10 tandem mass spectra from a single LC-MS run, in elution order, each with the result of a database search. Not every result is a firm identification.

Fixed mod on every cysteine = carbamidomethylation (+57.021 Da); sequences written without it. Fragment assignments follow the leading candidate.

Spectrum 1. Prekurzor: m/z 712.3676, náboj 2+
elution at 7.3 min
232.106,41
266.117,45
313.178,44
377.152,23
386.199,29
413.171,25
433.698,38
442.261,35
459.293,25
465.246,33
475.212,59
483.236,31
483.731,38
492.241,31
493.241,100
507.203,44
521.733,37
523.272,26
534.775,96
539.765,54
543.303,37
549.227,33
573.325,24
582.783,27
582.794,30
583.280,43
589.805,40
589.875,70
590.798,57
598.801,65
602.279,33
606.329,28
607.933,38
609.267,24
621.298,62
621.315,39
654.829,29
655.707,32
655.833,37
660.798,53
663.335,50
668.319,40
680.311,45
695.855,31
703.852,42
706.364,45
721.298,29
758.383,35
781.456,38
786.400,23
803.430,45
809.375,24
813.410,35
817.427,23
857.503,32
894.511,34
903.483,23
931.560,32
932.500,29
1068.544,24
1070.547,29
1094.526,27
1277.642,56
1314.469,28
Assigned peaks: 459.29 (y4), 573.33 (y5 +N), 803.43 (y7 +MV), 1068.54 (y9 +HQ), 534.78 (y9++), 621.32 (b5), 483.24 (b8++ +MVN), 582.78 (b10++ +QA), 1277.64 (b11 +L), 442.26 (y4-NH3), 703.85 (precursor-NH3++)
Top candidate: VQQHQMVNQALK
Probability: 60%
Also possible: VYRRAQM[Oxidation]QIDK [10%]

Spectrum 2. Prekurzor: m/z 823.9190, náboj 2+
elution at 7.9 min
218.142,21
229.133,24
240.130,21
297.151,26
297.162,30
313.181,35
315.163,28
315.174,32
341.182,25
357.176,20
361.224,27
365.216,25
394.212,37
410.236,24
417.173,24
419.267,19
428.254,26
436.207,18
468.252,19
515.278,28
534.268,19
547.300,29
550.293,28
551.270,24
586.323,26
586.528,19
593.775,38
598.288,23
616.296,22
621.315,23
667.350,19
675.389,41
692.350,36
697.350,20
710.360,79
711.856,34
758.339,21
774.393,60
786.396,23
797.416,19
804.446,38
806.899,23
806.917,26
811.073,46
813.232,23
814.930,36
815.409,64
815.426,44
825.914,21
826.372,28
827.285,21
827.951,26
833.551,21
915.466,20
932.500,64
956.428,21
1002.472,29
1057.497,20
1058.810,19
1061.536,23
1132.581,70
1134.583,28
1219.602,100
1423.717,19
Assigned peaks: 547.30 (y5), 675.39 (y6 +K), 804.45 (y7 +E), 932.50 (y8 +Q), 1061.54 (y9 +E), 1132.58 (y10 +A), 1219.60 (y11 +S), 710.36 (y13++ +SI), 774.39 (y14++ +Q), 315.16 (b3 +VQS), 428.25 (b4 +I), 515.28 (b5 +S), 586.32 (b6 +A), 394.21 (y7-NH3++), 915.47 (y8-NH3), 297.15 (b3-H2O), 410.24 (b4-H2O), 697.35 (b7-H2O), 826.37 (b8-NH3), 814.93 (precursor-H2O++), 815.43 (precursor-NH3++)
Top candidate: VQSISAEQEKETVAK
Probability: 99%
Modifications: none; Molecular formula: C69H119N19O27; Monoisotopic mass: 1645.8523 Da; Error: -17.5 ppm; Share of listed intensity explained: 44%; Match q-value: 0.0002

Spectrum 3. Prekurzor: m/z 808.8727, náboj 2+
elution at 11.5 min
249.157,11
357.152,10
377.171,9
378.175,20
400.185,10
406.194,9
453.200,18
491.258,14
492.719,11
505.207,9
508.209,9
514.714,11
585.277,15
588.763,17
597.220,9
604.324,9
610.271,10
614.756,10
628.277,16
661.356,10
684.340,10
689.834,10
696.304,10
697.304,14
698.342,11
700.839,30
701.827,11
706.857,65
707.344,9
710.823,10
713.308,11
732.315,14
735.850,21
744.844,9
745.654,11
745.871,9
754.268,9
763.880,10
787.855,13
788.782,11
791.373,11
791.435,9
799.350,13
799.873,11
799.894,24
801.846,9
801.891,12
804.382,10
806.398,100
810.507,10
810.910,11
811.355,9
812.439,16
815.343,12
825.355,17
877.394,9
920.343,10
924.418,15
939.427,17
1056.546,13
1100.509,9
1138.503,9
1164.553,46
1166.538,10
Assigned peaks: 378.18 (y3 +ACK), 491.26 (y4 +L), 661.36 (y6 +AV), 1164.55 (y11), 700.84 (y13++ +HV), 453.20 (b4), 505.21 (b10-H2O++), 799.87 (precursor-H2O++)
Top candidate: SEHVSEGETAVLACK
Probability: 60%

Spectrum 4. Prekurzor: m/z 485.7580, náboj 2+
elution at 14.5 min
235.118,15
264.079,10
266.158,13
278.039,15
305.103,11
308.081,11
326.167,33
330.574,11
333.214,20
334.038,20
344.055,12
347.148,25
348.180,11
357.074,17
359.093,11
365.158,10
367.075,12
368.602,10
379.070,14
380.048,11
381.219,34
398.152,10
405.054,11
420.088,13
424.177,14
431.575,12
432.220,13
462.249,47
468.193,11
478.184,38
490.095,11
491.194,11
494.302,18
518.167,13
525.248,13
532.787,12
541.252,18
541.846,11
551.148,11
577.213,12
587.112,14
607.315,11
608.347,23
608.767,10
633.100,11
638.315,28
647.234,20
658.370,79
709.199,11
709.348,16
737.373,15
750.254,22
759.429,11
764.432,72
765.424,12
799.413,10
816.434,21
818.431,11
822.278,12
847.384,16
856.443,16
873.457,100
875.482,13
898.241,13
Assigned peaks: 333.21 (y3 +VSK), 462.25 (y4 +E), 658.37 (y6 +PV), 759.43 (y7 +T), 816.43 (y8 +G), 873.46 (y9 +G), 638.32 (b7), 737.37 (b8 +V), 799.41 (y8-NH3), 856.44 (y9-NH3), 326.17 (internal-PVE)
Top candidate: PGGTPVEVSK
Probability: 99%
Modifications: none; Molecular formula: C42H71N11O15; Monoisotopic mass: 969.5131 Da; Error: -12.0 ppm; Share of listed intensity explained: 32%; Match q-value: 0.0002

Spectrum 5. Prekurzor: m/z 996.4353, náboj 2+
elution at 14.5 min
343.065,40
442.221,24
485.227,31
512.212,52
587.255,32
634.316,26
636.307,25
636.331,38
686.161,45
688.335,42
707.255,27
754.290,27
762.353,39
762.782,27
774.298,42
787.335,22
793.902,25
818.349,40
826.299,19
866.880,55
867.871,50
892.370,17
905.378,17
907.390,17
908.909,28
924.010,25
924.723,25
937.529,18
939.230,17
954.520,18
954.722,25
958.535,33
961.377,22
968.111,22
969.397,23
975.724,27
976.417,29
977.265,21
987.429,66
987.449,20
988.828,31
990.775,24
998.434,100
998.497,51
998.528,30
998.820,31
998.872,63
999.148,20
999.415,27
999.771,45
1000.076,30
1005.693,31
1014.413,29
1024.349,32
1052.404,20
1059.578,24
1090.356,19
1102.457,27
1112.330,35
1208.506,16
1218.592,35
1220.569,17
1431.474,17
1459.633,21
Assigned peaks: 762.35 (y6), 1218.59 (y10), 818.35 (y13++ +CQE), 866.88 (y14++ +P), 774.30 (b7), 1102.46 (b10 +WAA), 908.91 (y15-NH3++), 1014.41 (b9-NH3), 987.43 (precursor-H2O++)
Top candidate: TGTPCQEWAAQEPHSHR
Probability: 55%

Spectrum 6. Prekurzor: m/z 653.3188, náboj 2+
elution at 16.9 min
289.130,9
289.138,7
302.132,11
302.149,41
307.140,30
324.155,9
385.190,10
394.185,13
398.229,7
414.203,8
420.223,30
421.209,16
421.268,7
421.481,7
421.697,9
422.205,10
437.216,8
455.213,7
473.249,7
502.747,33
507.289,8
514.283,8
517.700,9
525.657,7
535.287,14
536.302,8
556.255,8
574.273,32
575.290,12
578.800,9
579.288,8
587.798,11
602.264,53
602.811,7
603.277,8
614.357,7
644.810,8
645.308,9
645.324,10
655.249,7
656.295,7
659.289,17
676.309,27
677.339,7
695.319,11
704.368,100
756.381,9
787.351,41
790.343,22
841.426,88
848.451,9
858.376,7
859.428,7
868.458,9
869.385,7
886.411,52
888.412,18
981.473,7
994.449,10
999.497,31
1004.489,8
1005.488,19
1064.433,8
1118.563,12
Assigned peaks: 307.14 (y2 +CK), 420.22 (y3 +L), 704.37 (y6 +GQV), 841.43 (y7 +H), 1004.49 (y8 +Y), 502.75 (y8++), 587.80 (y10++ +GL), 302.15 (b3 +MGL), 602.26 (b5 +YH), 659.29 (b6 +G), 787.35 (b7 +Q), 886.41 (b8 +V), 999.50 (b9 +L), 289.13 (y2-H2O), 579.29 (y10-NH3++), 869.39 (b8-NH3), 574.27 (a5), 644.81 (precursor-NH3++), 645.31 (precursor-NH3++ 13C)
Top candidate: MGLYHGQVLCK
Probability: 99%
Modifications: only the fixed ones; Molecular formula: C57H92N16O15S2; Monoisotopic mass: 1304.6369 Da; Error: -10.6 ppm; Share of listed intensity explained: 58%; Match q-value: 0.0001

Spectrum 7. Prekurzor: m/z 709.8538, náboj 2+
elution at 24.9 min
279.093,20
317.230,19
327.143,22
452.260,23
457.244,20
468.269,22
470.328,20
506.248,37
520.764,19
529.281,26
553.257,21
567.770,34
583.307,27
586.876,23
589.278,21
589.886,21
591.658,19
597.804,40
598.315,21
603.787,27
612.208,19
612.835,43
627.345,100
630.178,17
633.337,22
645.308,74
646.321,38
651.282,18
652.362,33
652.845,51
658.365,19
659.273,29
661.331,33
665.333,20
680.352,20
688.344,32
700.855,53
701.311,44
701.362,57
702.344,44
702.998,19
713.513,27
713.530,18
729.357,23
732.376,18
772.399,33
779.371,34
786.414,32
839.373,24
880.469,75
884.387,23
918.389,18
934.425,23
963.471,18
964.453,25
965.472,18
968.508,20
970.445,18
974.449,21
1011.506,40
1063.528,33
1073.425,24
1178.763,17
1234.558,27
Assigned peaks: 457.24 (y3 +YFK), 665.33 (y5 +HA), 779.37 (y6 +N), 964.45 (y8 +GQ), 1063.53 (y9 +V), 589.28 (y10++ +N), 700.86 (precursor-H2O++), 701.36 (precursor-NH3++)
Top candidate: LQNVGQNHAYFK
Probability: 50%

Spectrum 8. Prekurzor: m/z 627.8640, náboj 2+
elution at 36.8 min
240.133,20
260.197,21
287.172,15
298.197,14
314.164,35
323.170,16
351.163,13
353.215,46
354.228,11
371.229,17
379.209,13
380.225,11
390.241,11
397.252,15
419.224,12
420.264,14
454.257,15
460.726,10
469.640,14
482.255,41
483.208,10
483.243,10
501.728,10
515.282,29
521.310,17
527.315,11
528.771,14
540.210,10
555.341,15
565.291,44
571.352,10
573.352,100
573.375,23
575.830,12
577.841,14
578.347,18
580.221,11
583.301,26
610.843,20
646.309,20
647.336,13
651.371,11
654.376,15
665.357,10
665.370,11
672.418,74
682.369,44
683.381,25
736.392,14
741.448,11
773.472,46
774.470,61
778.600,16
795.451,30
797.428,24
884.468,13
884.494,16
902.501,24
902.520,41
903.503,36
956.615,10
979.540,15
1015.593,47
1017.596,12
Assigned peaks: 260.20 (y2 +LK), 573.35 (y5 +IAE), 672.42 (y6 +V), 773.47 (y7 +T), 902.52 (y8 +E), 1015.59 (y9 +L), 240.13 (b2 +[Glu->pyro-Glu]-EK), 353.22 (b3 +L), 482.26 (b4 +E), 583.30 (b5 +T), 682.37 (b6 +V), 795.45 (b7 +I), 371.23 (y3-H2O), 555.34 (y5-H2O), 884.49 (y8-H2O), 565.29 (b5-H2O), 665.36 (b6-NH3), 654.38 (a6)
Top candidate: [Glu->pyro-Glu]-EKLETVIAELK
Probability: 75%

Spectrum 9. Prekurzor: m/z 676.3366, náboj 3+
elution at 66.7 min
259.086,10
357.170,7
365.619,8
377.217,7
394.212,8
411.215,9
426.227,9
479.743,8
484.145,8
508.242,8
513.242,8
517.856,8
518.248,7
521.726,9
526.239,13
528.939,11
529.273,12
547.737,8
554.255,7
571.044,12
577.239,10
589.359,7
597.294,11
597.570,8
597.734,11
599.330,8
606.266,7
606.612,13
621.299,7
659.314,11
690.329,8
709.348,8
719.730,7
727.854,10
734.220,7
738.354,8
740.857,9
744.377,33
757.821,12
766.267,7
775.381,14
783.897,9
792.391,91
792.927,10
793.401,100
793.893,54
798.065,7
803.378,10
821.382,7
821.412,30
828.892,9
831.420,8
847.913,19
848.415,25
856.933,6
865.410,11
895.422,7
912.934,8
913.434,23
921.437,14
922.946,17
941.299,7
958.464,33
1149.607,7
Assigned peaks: 621.30 (y5), 821.41 (y7 +TV), 411.22 (y7++), 958.46 (y8 +H), 479.74 (y8++), 792.39 (y14++), 856.93 (y15++ +E), 921.44 (y16++ +E), 783.90 (y14-NH3++), 847.91 (y15-H2O++), 848.42 (y15-NH3++), 912.93 (y16-NH3++), 513.24 (internal-PAVNM), 913.43 (y16-NH3++ 13C)
Top candidate: ALEEPAVNMLHTVTDMVR with an M+1 precursor
Probability: 80%

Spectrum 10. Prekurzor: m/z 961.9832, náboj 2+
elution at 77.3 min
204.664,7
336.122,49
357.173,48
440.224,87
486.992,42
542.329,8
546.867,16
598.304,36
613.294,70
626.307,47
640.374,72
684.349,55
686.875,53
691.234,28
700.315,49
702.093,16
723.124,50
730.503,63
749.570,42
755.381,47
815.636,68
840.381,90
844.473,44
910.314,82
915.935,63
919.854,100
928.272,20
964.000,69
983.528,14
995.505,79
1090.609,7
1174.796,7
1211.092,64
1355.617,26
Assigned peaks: 613.29 (y5), 700.32 (y6 +S), 983.53 (y9 +AVI), 357.17 (b3 +LNE), 684.35 (b6 +IVD), 755.38 (b7 +A)
Top candidate: LNEIVDAANAVISHIDQT
Probability: 70%

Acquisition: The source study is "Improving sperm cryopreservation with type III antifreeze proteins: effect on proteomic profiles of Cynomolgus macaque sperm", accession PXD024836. Sample details: organism: Macaca fascicularis; material: sperm. Proteolysis: trypsin. Acquired on timsTOF Pro.